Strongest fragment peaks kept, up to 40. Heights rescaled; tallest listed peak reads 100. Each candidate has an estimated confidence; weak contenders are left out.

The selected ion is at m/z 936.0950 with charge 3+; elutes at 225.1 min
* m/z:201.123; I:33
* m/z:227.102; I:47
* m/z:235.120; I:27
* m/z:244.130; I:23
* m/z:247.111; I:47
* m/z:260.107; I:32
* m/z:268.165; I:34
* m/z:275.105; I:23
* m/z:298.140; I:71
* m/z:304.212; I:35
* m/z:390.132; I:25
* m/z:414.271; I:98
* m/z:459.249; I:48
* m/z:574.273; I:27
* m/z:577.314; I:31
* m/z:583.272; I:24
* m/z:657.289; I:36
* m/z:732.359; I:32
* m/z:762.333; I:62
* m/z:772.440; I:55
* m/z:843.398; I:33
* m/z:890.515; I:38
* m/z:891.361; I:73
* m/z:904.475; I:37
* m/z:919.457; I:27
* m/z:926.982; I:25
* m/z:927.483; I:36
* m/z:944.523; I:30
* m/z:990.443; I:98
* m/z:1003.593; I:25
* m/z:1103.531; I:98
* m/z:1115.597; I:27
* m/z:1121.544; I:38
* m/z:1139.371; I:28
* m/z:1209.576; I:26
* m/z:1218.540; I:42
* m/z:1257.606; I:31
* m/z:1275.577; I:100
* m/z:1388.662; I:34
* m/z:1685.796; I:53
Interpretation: IC(cm)DPGLTSFEPEALGN(deam)LVEGMDFHR
How sure: confident
Modifications: carboxymethylation on C2 and deamidation on N16 | Molecular formula: C122H184N30O42S2 | Intensity explained: 53% | Cleavages seen: 12 of 24 | Neutral mass: 2805.263 Da | Order not fixed by the main ion series: I1-C2, P4-L6, T7-E10, E12-A13, G15-N16, V18-E19, G20-M21, F23-R25
Fragment annotation:
- 227.102: int(EP)
- 247.111: a2
- 268.165: int(PGL)
- 275.105: b2
- 298.140: int(PEA)
- 390.132: b3
- 459.249: y3
- 574.273: y4
- 583.272: int(PEALGN(deam))
- 657.289: b6
- 762.333: y6
- 843.398: y15^2
- 990.443: y8
- 1103.531: y9
- 1218.540: b11
- 1275.577: y11
- 1388.662: y12
- 1685.796: y15

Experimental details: The study covers Callithrix jacchus and Mus musculus. The sample: health: normal; time: adult; extract: postsynaptic density fraction. Digestion of the proteins employed trypsin. Spectra from Q Exactive HF-X, fragmentation method HCD.